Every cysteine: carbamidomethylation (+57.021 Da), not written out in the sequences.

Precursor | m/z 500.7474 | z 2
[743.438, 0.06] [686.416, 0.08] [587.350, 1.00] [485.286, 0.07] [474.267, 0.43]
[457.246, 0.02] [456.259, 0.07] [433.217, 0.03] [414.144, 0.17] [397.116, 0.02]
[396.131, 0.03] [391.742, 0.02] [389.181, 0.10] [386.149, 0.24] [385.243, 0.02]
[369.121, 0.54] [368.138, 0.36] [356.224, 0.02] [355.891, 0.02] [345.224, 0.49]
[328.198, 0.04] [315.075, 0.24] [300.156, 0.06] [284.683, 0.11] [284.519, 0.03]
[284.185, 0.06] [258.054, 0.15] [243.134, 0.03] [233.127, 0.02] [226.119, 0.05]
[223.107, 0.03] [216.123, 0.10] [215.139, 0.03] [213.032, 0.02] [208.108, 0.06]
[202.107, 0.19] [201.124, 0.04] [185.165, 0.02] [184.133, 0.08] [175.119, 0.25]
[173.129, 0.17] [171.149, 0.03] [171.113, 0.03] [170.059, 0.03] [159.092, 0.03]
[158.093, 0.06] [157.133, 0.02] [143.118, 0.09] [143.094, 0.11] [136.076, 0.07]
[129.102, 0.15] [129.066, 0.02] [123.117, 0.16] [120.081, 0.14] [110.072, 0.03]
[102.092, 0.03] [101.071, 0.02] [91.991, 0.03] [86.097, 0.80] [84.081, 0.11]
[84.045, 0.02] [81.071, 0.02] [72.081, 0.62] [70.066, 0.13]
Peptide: (-nh3)-CNGVLEGIR (confidence 0.99)
Modifications: ammonia loss on the N-terminus
Share of listed intensity explained: 60%
Bonds covered: 6 of 8
Neutral mass: 999.480 Da
Order not shown by the fragments: C1-N2, G7-I8
Fragment ions:
[743.438, 0.06] [y7] [686.416, 0.08] [y6] [587.350, 1.00] [y5] [485.286, 0.07] [none] [474.267, 0.43] [y4]
[457.246, 0.02] [none] [456.259, 0.07] [y4-H2O] [433.217, 0.03] [none] [414.144, 0.17] [b4] [397.116, 0.02] [b4-NH3]
[396.131, 0.03] [b4-H2O] [391.742, 0.02] [none] [389.181, 0.10] [none] [386.149, 0.24] [a4] [385.243, 0.02] [none]
[369.121, 0.54] [none] [368.138, 0.36] [none] [356.224, 0.02] [none] [355.891, 0.02] [none] [345.224, 0.49] [y3]
[328.198, 0.04] [y3-NH3] [315.075, 0.24] [b3] [300.156, 0.06] [int LEG] [284.683, 0.11] [none] [284.519, 0.03] [none]
[284.185, 0.06] [none] [258.054, 0.15] [b2] [243.134, 0.03] [int LE] [233.127, 0.02] [none] [226.119, 0.05] [none]
[223.107, 0.03] [none] [216.123, 0.10] [none] [215.139, 0.03] [int LE-CO] [213.032, 0.02] [none] [208.108, 0.06] [none]
[202.107, 0.19] [none] [201.124, 0.04] [none] [185.165, 0.02] [none] [184.133, 0.08] [none] [175.119, 0.25] [y1]
[173.129, 0.17] [none] [171.149, 0.03] [none] [171.113, 0.03] [int GI] [170.059, 0.03] [none] [159.092, 0.03] [none]
[158.093, 0.06] [y1-NH3] [157.133, 0.02] [none] [143.118, 0.09] [int GI-CO] [143.094, 0.11] [none] [136.076, 0.07] [none]
[129.102, 0.15] [none] [129.066, 0.02] [none] [123.117, 0.16] [none] [120.081, 0.14] [none] [110.072, 0.03] [none]
[102.092, 0.03] [none] [101.071, 0.02] [none] [91.991, 0.03] [none] [86.097, 0.80] [immonium L/I] [84.081, 0.11] [none]
[84.045, 0.02] [immonium E-H2O] [81.071, 0.02] [none] [72.081, 0.62] [immonium V] [70.066, 0.13] [none]

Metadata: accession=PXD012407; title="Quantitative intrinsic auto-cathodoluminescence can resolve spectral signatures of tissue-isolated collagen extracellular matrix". The peptides were measured on Q Exactive.